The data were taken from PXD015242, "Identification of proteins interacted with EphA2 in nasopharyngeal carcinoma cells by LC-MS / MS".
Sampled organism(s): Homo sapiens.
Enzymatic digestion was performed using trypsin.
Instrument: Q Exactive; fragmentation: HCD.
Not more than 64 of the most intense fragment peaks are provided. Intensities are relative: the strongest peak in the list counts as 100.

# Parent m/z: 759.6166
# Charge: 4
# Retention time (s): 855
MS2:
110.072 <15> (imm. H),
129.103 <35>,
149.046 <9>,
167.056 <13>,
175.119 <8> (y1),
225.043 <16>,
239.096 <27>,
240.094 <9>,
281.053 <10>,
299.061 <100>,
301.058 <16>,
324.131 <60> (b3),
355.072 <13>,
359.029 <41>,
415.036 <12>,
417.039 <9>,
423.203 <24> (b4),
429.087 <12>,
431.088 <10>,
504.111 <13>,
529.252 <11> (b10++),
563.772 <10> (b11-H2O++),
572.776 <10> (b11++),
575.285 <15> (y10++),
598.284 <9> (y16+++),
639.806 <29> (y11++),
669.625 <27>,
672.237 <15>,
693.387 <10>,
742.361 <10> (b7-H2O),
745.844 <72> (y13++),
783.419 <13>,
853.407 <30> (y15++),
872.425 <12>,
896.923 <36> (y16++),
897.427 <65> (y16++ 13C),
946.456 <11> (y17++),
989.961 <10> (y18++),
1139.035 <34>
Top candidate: GEHVHSLPEASVSSKPDEGRTEQSSQTR - fairly confident, 90%
Chemical formula: C123H199N41O49
Calculated monoisotopic mass: 3034.4340 Da
Mass error: +1.1 ppm
Matched intensity: 48%
Cleavages seen: 10 of 27
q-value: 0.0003
Protein: OTU domain-containing protein 4 (OTUD4, Q01804)
Species: Homo sapiens
Measured neutral mass: 3034.437 Da
Residues the ladder does not order: G1-H3, H5-A10, S14-K15, P16-D17, G19-T27